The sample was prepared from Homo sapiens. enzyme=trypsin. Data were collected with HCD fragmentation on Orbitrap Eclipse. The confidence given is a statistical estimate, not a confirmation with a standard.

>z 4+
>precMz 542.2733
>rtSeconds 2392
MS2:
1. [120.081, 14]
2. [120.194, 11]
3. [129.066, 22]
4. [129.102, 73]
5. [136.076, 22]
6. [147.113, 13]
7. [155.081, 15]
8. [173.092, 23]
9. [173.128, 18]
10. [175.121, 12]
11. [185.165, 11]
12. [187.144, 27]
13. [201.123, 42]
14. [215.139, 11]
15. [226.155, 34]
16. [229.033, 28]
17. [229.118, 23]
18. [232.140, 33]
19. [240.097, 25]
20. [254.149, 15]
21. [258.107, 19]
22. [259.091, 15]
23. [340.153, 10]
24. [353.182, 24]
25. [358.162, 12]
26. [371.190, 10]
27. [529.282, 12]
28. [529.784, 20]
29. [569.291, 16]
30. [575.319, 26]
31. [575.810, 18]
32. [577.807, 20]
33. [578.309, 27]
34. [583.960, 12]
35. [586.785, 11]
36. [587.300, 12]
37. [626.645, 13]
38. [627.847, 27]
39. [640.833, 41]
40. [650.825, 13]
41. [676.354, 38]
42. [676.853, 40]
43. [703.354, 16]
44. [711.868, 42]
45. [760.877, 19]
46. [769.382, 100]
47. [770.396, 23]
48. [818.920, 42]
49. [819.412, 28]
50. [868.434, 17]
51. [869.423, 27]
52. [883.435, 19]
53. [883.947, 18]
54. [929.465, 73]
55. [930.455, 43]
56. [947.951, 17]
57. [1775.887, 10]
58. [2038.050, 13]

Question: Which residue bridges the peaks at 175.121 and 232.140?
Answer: Spacing 57.019 -> glycine (G), residue mass 57.021.

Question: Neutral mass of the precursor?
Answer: Computed: 2165.064 Da. Method: (m/z − 1.00728) × 4.

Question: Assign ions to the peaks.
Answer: 175.121 -> y1+ | 232.140 -> y2+ | 575.319 -> y10++ | 640.833 -> y11++ | 676.354 -> y12++ | 711.868 -> y13++ | 769.382 -> y14++ | 818.920 -> y15++ | 883.435 -> y16++ | 947.951 -> y17++ | 173.092 -> b2+ | 703.354 -> y13-NH3++ | 760.877 -> y14-NH3++ | 155.081 -> b2-H2O+ | 254.149 -> b3-H2O+ | 258.107 -> internal-DAA | 340.153 -> internal-VEE-H2O | 358.162 -> internal-VEE | 676.853 -> y12++ 13C

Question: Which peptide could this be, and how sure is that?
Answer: ATVEEVDAAMNARPHKVDGR (firm)

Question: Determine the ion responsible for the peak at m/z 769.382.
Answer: The ion y14++ gives the peak at m/z 769.382; it corresponds to the last 14 residues (DAAMNARPHKVDGR), charge 2+.